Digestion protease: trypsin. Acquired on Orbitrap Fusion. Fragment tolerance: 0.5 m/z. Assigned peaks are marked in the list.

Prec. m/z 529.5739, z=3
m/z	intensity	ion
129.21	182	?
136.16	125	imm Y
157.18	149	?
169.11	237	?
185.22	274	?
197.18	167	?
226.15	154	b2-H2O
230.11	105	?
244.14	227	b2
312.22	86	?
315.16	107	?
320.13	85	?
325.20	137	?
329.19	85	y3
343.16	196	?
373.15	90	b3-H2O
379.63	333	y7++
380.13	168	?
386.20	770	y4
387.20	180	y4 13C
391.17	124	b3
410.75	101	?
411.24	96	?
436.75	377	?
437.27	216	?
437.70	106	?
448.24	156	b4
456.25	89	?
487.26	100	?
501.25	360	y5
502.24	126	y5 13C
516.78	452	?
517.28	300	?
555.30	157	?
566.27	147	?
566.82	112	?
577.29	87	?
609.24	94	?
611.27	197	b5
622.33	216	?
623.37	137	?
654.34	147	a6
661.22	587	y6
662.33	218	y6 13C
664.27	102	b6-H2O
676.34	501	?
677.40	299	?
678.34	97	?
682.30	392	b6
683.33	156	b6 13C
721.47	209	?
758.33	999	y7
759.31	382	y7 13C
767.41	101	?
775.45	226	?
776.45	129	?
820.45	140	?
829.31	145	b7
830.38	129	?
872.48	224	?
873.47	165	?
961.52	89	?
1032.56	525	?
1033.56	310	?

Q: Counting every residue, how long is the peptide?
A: The peptide has 14 residues.

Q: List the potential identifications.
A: KDFGYAFPC(+57.02)DGPGR
How sure: confident, 99%
Alternatives: none

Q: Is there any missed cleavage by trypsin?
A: Yes, 1: after K1.

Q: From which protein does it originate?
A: Photosystem I P700 chlorophyll a apoprotein A2 (psaB, Q10VT8), residues 555 to 568.

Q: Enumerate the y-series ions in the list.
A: y3, y4, y5, y6 and y7.

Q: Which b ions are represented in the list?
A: b2, b3, b4, b5, b6 and b7.